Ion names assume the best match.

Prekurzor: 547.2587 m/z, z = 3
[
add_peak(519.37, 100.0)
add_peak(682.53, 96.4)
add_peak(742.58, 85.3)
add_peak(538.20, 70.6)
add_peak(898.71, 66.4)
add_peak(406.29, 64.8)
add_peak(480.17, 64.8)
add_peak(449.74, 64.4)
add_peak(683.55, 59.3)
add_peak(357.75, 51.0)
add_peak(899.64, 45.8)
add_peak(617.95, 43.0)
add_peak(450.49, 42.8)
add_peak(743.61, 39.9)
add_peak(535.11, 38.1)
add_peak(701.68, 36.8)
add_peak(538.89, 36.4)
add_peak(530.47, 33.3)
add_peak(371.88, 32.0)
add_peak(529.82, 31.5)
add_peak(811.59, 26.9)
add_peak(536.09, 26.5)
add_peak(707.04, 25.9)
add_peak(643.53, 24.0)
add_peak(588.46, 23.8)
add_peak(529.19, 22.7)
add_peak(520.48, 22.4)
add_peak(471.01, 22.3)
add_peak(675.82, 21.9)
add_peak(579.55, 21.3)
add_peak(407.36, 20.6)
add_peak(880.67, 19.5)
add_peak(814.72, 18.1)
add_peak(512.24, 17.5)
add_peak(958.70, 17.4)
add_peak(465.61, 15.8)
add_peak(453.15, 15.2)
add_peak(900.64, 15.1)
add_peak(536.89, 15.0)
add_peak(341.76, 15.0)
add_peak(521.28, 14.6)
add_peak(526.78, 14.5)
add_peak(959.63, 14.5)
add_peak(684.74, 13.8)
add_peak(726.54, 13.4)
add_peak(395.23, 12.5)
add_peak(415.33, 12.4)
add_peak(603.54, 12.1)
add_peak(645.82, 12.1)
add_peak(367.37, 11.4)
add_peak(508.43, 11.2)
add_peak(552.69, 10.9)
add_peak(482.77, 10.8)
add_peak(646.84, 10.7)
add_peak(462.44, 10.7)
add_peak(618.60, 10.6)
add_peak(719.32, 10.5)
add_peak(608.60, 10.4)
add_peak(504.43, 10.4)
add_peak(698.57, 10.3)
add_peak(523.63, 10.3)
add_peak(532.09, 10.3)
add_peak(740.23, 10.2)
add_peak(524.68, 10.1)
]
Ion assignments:
| m/z | ion |
|---|---|
| 371.88 | b6++ |
| 406.29 | y4+ |
| 407.36 | y4+ iso1 |
| 415.33 | b3+ or b7++ |
| 449.74 | y8++ |
| 480.17 | b8++ |
| 519.37 | y5+ |
| 520.48 | y5+ iso1 |
| 530.47 | b4+ |
| 617.95 | b10++ |
| 643.53 | b5+ |
| 682.53 | y6+ |
| 742.58 | b6+ |
| 743.61 | b6+ iso1 |
| 811.59 | y7+ |
| 898.71 | y8+ |
| 899.64 | y8+ iso1 |
| 958.70 | b8+ |
Ranked matches:
- YNHDIVSEYLDSGK, 99%
Monoisotopic mass: 1638.7526 Da
Mass error: +1.0 ppm
Matched intensity: 48%
Bonds covered: 7 of 13

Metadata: The sample under study is from Selaginella moellendorffii. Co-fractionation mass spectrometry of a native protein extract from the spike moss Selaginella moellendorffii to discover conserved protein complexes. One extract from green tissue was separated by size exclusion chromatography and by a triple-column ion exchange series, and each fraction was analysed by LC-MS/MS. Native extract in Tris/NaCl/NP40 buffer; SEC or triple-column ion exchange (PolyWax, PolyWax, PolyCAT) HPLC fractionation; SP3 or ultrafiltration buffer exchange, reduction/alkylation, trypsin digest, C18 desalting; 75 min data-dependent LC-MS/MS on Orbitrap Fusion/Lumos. Recorded for this sample: run type: fraction series; material: green tissue; extract: native protein extract, size exclusion chromatography; fraction: SEC fraction 03. Digested with trypsin. Run on Orbitrap Fusion Lumos. MS2 resolution: low (0.5 m/z tolerance).